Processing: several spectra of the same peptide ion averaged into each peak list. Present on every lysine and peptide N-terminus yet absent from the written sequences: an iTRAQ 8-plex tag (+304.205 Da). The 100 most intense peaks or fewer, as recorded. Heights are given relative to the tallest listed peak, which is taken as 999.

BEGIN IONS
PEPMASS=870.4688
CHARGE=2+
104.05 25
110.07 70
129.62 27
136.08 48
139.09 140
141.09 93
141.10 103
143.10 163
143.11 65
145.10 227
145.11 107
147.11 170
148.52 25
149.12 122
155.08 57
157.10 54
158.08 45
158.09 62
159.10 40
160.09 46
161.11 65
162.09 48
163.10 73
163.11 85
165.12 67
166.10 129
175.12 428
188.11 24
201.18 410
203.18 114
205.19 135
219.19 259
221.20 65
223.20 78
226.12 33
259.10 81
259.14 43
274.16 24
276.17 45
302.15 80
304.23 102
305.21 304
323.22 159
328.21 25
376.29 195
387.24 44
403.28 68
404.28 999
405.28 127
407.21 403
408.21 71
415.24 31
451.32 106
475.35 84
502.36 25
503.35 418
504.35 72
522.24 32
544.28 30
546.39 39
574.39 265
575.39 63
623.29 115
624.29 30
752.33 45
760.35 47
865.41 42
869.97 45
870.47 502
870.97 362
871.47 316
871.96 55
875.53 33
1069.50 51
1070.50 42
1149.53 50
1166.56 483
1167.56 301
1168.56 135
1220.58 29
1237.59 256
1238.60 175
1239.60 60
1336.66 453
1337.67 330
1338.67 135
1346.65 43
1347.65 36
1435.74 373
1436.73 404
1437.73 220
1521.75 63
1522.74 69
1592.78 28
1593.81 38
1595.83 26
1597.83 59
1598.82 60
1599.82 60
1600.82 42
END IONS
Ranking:
1. VVAPGFIETDMTR: high, 99%
Modified residues: only the fixed ones
Molecular formula: C70[13C]7H126N19[15N]O23S
Monoisotopic mass: 1738.9231 Da
Intensity explained: 60%
Residues whose order the peaks leave open: G5-F6
What each peak is:
* 175.12 = y1 +R
* 276.17 = y2 +T
* 407.21 = y3 +M
* 522.24 = y4 +D
* 623.29 = y5 +T
* 752.33 = y6 +E
* 865.41 = y7 +I
* 1069.50 = y9 +GF
* 1166.56 = y10 +P
* 1237.59 = y11 +A
* 1336.66 = y12 +V
* 404.28 = b1 +V
* 503.35 = b2 +V
* 574.39 = b3 +A
* 875.53 = b6 +PGF
* 158.09 = y1-NH3
* 259.14 = y2-NH3
* 1149.53 = y10-NH3
* 1220.58 = y11-NH3
* 376.29 = a1
* 475.35 = a2
* 546.39 = a3
* 870.47 = parent++
* 155.08 = internal PG
* 226.12 = internal APG
* 302.15 = internal PGF
* 415.24 = internal PGFI
* 544.28 = internal PGFIE
* 104.05 = imm M
* 305.21 = intact tag
* 405.28 = b1 M+1
* 408.21 = y3 M+1
* 504.35 = b2 M+1
* 575.39 = b3 M+1
* 624.29 = y5 M+1
* 870.97 = parent++ M+1
* 871.47 = parent++ M+2
* 871.96 = parent++ M+3
* 1070.50 = y9 M+1
* 1167.56 = y10 M+1
* 1168.56 = y10 M+2
* 1238.60 = y11 M+1
* 1239.60 = y11 M+2
* 1337.67 = y12 M+1
* 1338.67 = y12 M+2

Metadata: Sample source (organism): Escherichia coli. The technique used to fragment the peptides was HCD.